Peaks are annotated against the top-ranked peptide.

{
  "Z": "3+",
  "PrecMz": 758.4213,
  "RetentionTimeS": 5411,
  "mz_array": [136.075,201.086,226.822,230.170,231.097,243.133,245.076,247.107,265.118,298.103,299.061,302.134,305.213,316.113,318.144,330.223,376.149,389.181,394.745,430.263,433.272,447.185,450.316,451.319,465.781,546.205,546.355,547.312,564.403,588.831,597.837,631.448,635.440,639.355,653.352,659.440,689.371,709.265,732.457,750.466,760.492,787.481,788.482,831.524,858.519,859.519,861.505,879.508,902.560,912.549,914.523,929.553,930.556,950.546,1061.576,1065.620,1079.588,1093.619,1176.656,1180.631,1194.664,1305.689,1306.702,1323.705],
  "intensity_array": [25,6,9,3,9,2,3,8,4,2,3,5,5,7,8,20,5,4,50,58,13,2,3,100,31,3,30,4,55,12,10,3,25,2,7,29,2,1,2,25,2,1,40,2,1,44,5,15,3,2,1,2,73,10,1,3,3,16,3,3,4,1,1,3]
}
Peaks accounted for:
* 451.32 = y1 +K(+304.21)
* 564.40 = y2 +L
* 635.44 = y3 +A
* 750.47 = y4 +D
* 879.51 = y5 +E
* 950.55 = y6 +A
* 1079.59 = y7 +E
* 1180.63 = y8 +T
* 433.27 = b1 +(+304.21)-Q
* 546.36 = b2 +L
* 659.44 = b3 +L
* 788.48 = b4 +E
* 859.52 = b5 +A
* 930.56 = b6 +A
* 1093.62 = b7 +Y
* 1194.66 = b8 +T
* 1323.71 = b9 +E
* 732.46 = y4-H2O
* 861.51 = y5-H2O
* 1061.58 = y7-H2O
* 912.55 = b6-H2O
* 1176.66 = b8-H2O
* 1305.69 = b9-H2O
* 631.45 = a3
* 760.49 = a4
* 831.52 = a5
* 902.56 = a6
* 1065.62 = a7
* 201.09 = internal-EA
* 231.10 = internal-TE
* 243.13 = internal-LE
* 245.08 = internal-ED
* 247.11 = internal-YT-H2O
* 265.12 = internal-YT
* 298.10 = internal-AED-H2O
* 302.13 = internal-TEA
* 316.11 = internal-AED
* 136.08 = imm. Y
* 305.21 = whole tag
* 1306.70 = b9-H2O isotope
Candidates, best first:
1. (+304.21)-QLLEAAYTEAEDALK(+304.21): secure
Theoretical neutral mass: 2272.2448 Da; Precursor mass error: -1.2 ppm; Matched intensity: 71%; Bond coverage: 14 of 14; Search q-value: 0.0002; Protein: Phenylalanine--tRNA ligase alpha subunit (pheS, Q6MMJ2); Protein positions: 67-81; Order not fixed by the main ion series: none

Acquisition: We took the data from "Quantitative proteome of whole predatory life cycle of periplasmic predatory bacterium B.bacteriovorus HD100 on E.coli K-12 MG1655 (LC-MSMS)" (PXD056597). Species sampled: Bdellovibrio bacteriovorus HD100. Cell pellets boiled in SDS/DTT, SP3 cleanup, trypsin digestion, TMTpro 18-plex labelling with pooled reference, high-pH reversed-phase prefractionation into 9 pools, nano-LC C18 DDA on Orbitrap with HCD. Experimental condition: strain: HD100 and K-12 MG1655; material: cell pellet; genotype: wild type; medium: Ca/HEPES buffer. Peptides were generated by digestion with trypsin. Spectra from Orbitrap Fusion Lumos.